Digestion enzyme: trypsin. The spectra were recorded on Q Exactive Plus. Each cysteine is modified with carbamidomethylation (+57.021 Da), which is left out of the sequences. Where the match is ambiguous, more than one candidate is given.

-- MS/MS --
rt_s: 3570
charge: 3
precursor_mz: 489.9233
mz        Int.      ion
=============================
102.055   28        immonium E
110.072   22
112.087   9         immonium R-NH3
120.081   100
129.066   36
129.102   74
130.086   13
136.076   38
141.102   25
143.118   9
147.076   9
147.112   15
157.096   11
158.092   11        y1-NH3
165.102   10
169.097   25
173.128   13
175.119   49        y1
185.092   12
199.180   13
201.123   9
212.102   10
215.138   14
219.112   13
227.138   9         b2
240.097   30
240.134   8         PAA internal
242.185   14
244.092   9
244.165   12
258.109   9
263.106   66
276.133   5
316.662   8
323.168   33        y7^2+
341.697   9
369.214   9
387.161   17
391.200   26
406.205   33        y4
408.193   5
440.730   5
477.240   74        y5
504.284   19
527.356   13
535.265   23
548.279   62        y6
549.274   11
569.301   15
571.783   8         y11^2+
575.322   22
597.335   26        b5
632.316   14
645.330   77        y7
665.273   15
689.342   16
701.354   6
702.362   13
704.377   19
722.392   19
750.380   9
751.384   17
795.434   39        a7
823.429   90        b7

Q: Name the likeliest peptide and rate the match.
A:
- (+42.01)-ALVRDPEPAAGSSR (very strong)